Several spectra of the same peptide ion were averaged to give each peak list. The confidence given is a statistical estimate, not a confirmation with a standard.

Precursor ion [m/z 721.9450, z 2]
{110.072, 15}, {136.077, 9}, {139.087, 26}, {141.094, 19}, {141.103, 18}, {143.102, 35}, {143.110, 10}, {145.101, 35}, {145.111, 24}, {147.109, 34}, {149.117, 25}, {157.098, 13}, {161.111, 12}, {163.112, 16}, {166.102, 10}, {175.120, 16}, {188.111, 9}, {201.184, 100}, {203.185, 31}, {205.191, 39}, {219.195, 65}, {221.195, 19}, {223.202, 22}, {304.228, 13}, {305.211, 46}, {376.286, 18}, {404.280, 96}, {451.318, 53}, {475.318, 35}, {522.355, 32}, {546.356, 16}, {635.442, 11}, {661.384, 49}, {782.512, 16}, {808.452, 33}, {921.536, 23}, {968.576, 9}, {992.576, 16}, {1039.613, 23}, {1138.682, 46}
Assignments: y1 = 451.318; y2 = 522.355; y3 = 635.442; y4 = 782.512; y6 = 968.576; y7 = 1039.613; b1 = 404.280; b2 = 475.318; b3 = 546.356; b4 = 661.384; b5 = 808.452; b6 = 921.536; b7 = 992.576; a1 = 376.286; whole tag = 305.211
Candidate: [iTRAQ8plex]-VAADFLAK[iTRAQ8plex] - confident
Modifications: an iTRAQ 8-plex tag on the N-terminus and an iTRAQ 8-plex tag on K8 | Calculated mass: 1441.8754 Da | Cleavages seen: 7 of 7 | Species: Escherichia coli | Order not fixed by the main ion series: none

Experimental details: The material is from Escherichia coli. Dissociation method: HCD.